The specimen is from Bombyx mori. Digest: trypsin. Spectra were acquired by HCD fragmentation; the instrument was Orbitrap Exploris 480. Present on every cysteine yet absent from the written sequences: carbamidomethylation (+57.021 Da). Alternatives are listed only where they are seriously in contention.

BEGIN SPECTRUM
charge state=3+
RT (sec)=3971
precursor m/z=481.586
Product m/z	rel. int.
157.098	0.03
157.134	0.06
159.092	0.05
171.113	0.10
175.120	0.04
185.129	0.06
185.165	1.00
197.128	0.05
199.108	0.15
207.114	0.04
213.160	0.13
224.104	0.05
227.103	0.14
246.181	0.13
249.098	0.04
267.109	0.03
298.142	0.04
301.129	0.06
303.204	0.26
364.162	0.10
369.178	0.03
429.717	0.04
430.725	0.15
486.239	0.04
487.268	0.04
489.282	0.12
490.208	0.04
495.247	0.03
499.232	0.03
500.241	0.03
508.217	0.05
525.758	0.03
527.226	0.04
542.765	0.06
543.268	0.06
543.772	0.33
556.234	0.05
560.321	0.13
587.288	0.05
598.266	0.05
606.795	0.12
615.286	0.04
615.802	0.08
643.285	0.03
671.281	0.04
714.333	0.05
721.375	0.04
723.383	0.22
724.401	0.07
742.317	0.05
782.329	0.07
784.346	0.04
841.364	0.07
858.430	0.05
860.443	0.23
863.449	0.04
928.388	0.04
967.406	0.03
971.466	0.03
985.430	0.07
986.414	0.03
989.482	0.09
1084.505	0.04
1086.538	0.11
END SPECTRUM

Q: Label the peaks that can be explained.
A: 185.17 -> a2, 543.77 -> y9^2, 303.20 -> y3, 860.44 -> y7, 723.38 -> y6, 199.11 -> int(PE-28), 430.73 -> y7^2, 227.10 -> int(PE), 213.16 -> b2, 246.18 -> y2, 560.32 -> y5, 489.28 -> y4, 606.80 -> y11-18^2, 1086.54 -> y9, 364.16 -> int(PEH), 171.11 -> int(IG), 989.48 -> y8, 615.80 -> y11^2, 301.13 -> int(HY), 598.27 -> int(PEHYA), 159.09 -> Imm-W, 587.29 -> y10^2, 249.10 -> int(EH-18), 486.24 -> y8-18^2, 784.35 -> int(PEHYAW), 527.23 -> int(PEHY), 267.11 -> int(EH), 157.10 -> int(GV), 495.25 -> y8^2, 971.47 -> y8-18

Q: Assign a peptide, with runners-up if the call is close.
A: VIGSPEHYAWGVK, secure, 99%